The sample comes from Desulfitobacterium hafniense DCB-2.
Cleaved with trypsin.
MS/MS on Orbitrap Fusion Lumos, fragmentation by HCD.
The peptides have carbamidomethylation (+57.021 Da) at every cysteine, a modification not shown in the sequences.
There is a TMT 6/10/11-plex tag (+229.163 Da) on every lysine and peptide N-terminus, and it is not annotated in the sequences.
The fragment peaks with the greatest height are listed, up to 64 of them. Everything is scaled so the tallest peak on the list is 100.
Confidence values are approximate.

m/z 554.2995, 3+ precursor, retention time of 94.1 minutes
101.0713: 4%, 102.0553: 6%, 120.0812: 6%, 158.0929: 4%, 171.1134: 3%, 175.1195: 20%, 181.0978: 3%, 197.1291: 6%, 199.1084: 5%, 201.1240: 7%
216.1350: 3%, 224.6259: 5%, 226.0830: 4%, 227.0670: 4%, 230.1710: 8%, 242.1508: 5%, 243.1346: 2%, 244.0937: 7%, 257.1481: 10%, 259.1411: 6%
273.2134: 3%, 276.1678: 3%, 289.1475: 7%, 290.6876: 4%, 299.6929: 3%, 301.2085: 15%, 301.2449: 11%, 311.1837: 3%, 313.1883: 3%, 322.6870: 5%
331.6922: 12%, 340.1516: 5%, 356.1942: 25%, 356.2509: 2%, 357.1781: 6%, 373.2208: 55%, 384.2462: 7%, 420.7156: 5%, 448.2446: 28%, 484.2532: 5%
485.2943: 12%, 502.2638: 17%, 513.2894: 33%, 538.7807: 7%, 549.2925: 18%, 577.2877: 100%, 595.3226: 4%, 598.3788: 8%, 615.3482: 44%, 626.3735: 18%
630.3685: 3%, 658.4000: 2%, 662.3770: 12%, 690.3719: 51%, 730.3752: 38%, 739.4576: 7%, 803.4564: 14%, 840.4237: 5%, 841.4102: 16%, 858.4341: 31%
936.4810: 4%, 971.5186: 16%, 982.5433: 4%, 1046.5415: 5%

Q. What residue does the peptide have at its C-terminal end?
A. That is arginine (R).

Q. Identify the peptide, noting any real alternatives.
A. AM[+15.9949]EILQDLEPTR - very strong

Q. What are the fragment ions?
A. 101.0713 -> imm. Q; 102.0553 -> imm. E; 158.0929 -> y1-NH3+; 171.1134 -> internal-PT-CO; 175.1195 -> y1+; 181.0978 -> internal-PT-H2O; 199.1084 -> internal-PT; 230.1710 -> whole tag; 242.1508 -> internal-LQ; 243.1346 -> internal-EI; 244.0937 -> internal-QD; 259.1411 -> y2-NH3+; 273.2134 -> a1+; 276.1678 -> y2+; 301.2085 -> b1+; 356.1942 -> y3-NH3+; 357.1781 -> y6-NH3++; 373.2208 -> y3+; 384.2462 -> b2-CH4SO+; 420.7156 -> y7-H2O++; 448.2446 -> b2+; 484.2532 -> y4-H2O+; 502.2638 -> y4+; 513.2894 -> b3-CH4SO+; 549.2925 -> a3+; 577.2877 -> b3+; 615.3482 -> y5+; 626.3735 -> b4-CH4SO+; 662.3770 -> a4+; 690.3719 -> b4+; 730.3752 -> y6+; 739.4576 -> b5-CH4SO+; 803.4564 -> b5+; 840.4237 -> y7-H2O+; 841.4102 -> y7-NH3+; 858.4341 -> y7+; 971.5186 -> y8+; 982.5433 -> b7-CH4SO+; 1046.5415 -> b7+

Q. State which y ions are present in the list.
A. y1, y2, y3, y4, y5, y6, y7 and y8.

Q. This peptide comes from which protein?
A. Anthranilate synthase (Dhaf_4375, B8FVH8), residues 398 to 409.

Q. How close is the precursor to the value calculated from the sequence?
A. +3.7 ppm, based on a calculated m/z of 554.2974.